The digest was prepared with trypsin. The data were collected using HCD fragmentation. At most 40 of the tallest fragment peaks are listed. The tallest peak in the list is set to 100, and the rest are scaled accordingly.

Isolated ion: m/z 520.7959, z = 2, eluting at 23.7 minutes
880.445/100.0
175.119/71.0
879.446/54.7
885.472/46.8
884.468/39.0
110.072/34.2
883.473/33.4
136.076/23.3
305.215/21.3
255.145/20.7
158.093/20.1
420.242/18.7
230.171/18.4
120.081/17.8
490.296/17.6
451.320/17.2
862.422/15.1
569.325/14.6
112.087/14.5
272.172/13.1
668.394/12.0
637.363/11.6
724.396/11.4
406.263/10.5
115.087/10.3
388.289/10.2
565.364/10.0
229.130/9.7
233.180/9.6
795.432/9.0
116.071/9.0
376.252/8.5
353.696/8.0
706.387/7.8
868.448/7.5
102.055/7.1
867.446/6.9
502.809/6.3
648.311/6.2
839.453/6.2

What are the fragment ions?
mz,ion
175.119,y1
376.252,b1
490.296,b2
637.363,b3
724.396,b4
795.432,b5
158.093,y1-NH3
229.130,y2-NH3
648.311,y6-NH3
706.387,b4-H2O
112.087,imm. R-NH3
120.081,imm. F
305.215,cleaved tag

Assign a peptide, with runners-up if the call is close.
[TMTpro]-ANFSAAR
Confidence: 98%